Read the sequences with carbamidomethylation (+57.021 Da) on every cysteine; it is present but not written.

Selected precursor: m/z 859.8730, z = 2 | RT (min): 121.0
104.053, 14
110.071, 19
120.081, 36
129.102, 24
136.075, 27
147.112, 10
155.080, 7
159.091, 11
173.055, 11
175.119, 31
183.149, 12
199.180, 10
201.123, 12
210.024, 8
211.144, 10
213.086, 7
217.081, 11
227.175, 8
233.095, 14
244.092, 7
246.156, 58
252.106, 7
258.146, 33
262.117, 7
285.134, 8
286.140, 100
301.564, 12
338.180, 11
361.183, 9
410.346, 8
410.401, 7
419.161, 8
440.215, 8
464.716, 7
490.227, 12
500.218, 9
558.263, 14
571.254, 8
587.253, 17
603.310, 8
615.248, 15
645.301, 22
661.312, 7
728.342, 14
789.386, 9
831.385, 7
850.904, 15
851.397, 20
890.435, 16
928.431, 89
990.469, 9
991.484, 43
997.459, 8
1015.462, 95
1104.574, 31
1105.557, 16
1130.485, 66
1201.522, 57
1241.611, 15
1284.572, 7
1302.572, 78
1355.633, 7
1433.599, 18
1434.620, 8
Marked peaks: 175.119 (y1 +R), 338.180 (y2 +Y), 558.263 (y4 +GY), 645.301 (y5 +S), 831.385 (y6 +W), 928.431 (y7 +P), 464.716 (y7++), 1015.462 (y8 +S), 1130.485 (y9 +D), 1201.522 (y10 +A), 1302.572 (y11 +T), 1433.599 (y12 +M), 173.055 (b2 +DG), 286.140 (b3 +L), 997.459 (y8-H2O), 1284.572 (y11-H2O), 500.218 (b5-H2O), 571.254 (b6-H2O), 258.146 (a3), 233.095 (internal-MT), 419.161 (internal-MTAD), 104.053 (imm(M)), 136.075 (imm(Y)), 159.091 (imm(W))
Interpretation: DGLMTADSPWSGYYR
Confidence: 0.99
Mods: none
Chemical formula: C76H107N19O25S
Precursor error: -5.3 ppm
Cleavages seen: 12 of 14

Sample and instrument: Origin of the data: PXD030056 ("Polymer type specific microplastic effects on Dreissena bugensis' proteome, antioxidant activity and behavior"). Species sampled: Dreissena rostriformis bugensis. Digestion was done with trypsin. Spectra from Q Exactive HF-X.